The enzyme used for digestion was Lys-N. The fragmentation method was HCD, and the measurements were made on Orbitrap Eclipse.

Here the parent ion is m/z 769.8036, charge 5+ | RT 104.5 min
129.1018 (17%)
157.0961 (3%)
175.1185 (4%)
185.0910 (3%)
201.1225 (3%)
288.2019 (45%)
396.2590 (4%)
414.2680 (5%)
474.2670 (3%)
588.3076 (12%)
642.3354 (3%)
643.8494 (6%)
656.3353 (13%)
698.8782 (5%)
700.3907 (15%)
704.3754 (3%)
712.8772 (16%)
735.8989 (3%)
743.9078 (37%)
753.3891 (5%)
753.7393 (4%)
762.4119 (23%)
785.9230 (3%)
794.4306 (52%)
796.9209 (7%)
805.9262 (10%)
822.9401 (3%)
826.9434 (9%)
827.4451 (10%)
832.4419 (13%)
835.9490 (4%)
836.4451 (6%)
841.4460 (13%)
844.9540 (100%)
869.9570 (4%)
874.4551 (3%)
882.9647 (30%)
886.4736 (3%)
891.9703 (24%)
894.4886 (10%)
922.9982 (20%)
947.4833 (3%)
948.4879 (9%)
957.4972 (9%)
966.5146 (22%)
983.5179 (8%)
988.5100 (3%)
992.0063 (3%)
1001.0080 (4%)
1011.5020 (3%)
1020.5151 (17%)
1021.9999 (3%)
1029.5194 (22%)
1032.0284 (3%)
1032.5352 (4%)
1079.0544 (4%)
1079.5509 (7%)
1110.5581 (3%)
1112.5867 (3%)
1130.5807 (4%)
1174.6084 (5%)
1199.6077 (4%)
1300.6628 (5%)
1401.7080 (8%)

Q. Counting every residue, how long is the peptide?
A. Its length is 36 residues.

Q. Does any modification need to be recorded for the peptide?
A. No modifications to list.

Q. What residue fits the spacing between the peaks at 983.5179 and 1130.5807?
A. That is a gap of 147.0628, so it matches phenylalanine (F) (residue mass 147.0684).

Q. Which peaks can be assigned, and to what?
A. y(1) +R at 175.12; y(2) +L at 288.20; y(4) +AD at 474.27; y(5) +N at 588.31; y(8) +GQL at 886.47; y(9) +P at 983.52; y(10) +F at 1130.58; y(11)++ +R at 643.85; y(12)++ +L at 700.39; y(13)++ +S at 743.91; y(14)++ +T at 794.43; y(15)++ +T at 844.95; y(16)++ +V at 894.49; y(17)++ +G at 923.00; y(18)++ +S at 966.51; y(19)++ +M at 1032.03; b(4) at 414.27; b(9) at 947.48; b(11) +LN at 1174.61; b(12)++ +H at 656.34; b(13)++ +L at 712.88; b(14)++ +V at 762.41; b(15)++ +S at 805.93; b(16)++ +A at 841.45; b(17)++ +T at 891.97; b(18)++ +M at 957.50; b(19)++ +S at 1001.01; b(20)++ +G at 1029.52; b(21)++ +V at 1079.05; b(22)+++ +T at 753.39; y(10)-H2O at 1112.59; y(14)-NH3++ at 785.92; y(15)-H2O++ at 835.95; y(15)-NH3++ at 836.45; b(4)-H2O at 396.26; b(15)-H2O++ at 796.92; b(17)-H2O++ at 882.96; b(18)-H2O++ at 948.49; b(19)-H2O++ at 992.01; b(20)-H2O++ at 1020.52; GV-CO internal at 129.10; GV internal at 157.10; VT internal at 201.12; y(19)++ isotope at 1032.54; b(21)++ isotope at 1079.55

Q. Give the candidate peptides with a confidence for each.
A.
1. KLATPTYGDLNHLVSATMSGVTTSLRFPGQLNADLR 99%

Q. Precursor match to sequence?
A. The computed m/z is 769.8061; the error is therefore -3.3 ppm.

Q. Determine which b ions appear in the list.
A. b4, b9, b11, b12, b13, b14, b15, b16, b17, b18, b19, b20, b21 and b22.

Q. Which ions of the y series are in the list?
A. y1, y2, y4, y5, y8, y9, y10, y11, y12, y13, y14, y15, y16, y17, y18 and y19.